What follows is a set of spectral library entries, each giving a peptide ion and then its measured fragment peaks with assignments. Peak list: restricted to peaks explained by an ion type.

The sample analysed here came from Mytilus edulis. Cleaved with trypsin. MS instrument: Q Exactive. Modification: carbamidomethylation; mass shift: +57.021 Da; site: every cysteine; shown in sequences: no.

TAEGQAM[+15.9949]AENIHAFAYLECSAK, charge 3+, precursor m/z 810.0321
'173.092' '8061' "b2"; '186.087' '1561' "int. GQ"; '201.086' '1304' "int. AE"
'201.123' '1171' "y2-NH3"; '284.123' '1532' "b3-H2O"; '297.118' '3894' "int. EGQ-H2O"
'305.181' '1134' "y3"; '315.129' '2595' "int. EGQ"; '465.211' '5869' "y4"
'594.254' '3352' "y5"; '648.801' '3679' "y11(2+)"; '707.337' '4094' "y6"
'870.395' '3789' "y7"; '935.927' '2256' "y16(2+)"; '939.446' '2854' "y17-CH4SO(2+)"
'941.434' '4523' "y8"; '971.442' '3427' "y17(2+)"; '1088.506' '9564' "y9"
'1159.546' '9999' "y10"; '1296.601' '9687' "y11"; '1409.674' '1085' "y12"
Confidence in the match: high, 99%

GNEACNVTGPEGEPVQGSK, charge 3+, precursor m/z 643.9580
'133.042' '554' "imm. C(cam)"; '147.112' '1119' "y1"; '155.044' '522' "b2-NH3"
'155.081' '774' "int. GP"; '169.133' '927' "int. PV-CO"; '172.071' '1254' "b2"
'186.087' '518' "int. QG"; '197.128' '489' "int. PV"; '199.107' '1174' "int. PE-CO"
'227.102' '1122' "int. PE"; '234.144' '820' "y2"; '275.079' '876' "int. CN"
'284.087' '864' "b3-NH3"; '284.123' '2381' "int. GPE"; '291.164' '1067' "y3"
'301.112' '765' "b3"; '308.174' '625' "y6(2+)"; '325.186' '1211' "int. PVQ"
'355.124' '766' "b4-NH3"; '372.149' '735' "b4"; '374.145' '593' "int. CNV"
'402.198' '1050' "y4-NH3"; '419.222' '1429' "y4"; '514.252' '1260' "y10(2+)"
'615.344' '9999' "y6"; '801.403' '5358' "y8"; '912.437' '1162' "y9-H2O"
'930.455' '1167' "y9"; '1027.509' '954' "y10"; '1084.513' '1090' "y11"
'1185.581' '825' "y12"
Confidence in the match: high, 99%

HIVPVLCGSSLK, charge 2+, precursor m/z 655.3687
'110.071' '8075' "imm. H"; '129.102' '3193' "y1-H2O"; '130.086' '1601' "y1-NH3"
'133.042' '355' "imm. C(cam)"; '147.112' '1611' "y1"; '169.133' '447' "int. VP-CO"
'173.128' '327' "int. SL-CO"; '183.112' '277' "int. SL-H2O"; '197.128' '1346' "int. VP"
'201.122' '448' "int. SL"; '223.155' '9999' "a2"; '251.150' '6127' "b2"
'274.120' '319' "int. LC"; '310.211' '423' "int. IVP"; '332.207' '8183' "b3-H2O"
'347.227' '438' "y3"; '350.218' '2556' "b3"; '491.282' '1056' "y5"
'651.312' '1849' "y6"; '764.393' '2355' "y7"; '942.504' '269' "y9-H2O"
'960.516' '8036' "y9"; '1059.585' '5737' "y10"; '1172.657' '964' "y11"
Confidence in the match: high, 99%

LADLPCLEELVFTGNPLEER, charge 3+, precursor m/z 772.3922
'175.119' '835' "y1"; '185.128' '715' "b2"; '201.123' '923' "int. DL-CO"
'215.138' '814' "int. LE-CO"; '229.119' '510' "int. DL"; '243.134' '903' "int. LE"
'258.090' '2612' "int. PC"; '269.125' '547' "int. GNP"; '300.154' '4917' "b3"
'304.163' '1026' "y2"; '340.186' '803' "int. PLE"; '371.174' '1484' "int. LPC"
'500.218' '1424' "int. PCLE"; '626.310' '754' "y5-NH3"; '629.260' '2893' "int. PCLEE"
'643.337' '5659' "y5"; '670.319' '818' "b6"; '742.346' '2384' "int. PCLEEL"
'757.393' '2485' "y6"; '814.401' '9213' "y7"; '915.454' '6381' "y8"
'1041.493' '3166' "b9"; '1062.521' '9999' "y9"; '1161.585' '1033' "y10"
'1162.590' '1473' "y10 iso1"
Confidence in the match: high, 99%

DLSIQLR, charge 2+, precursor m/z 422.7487
'84.045' '636' "imm. Q-NH3"; '86.097' '4155' "imm. L/I"; '88.040' '378' "a1"
'101.071' '497' "imm. Q"; '112.087' '122' "imm. R-NH3"; '158.092' '400' "y1-NH3"
'175.118' '1483' "y1"; '201.123' '9999' "a2"; '214.154' '196' "int. IQ-CO"
'229.117' '1083' "b2"; '242.149' '305' "int. IQ"; '271.176' '384' "y2-NH3"
'288.202' '563' "y2"; '298.139' '363' "b3-H2O"; '316.150' '265' "b3"
'329.181' '346' "int. SIQ"; '399.235' '501' "y3-NH3"; '416.260' '1571' "y3"
'529.344' '1296' "y4"; '598.369' '124' "y5-H2O"; '616.376' '6425' "y5"
Confidence in the match: high, 99%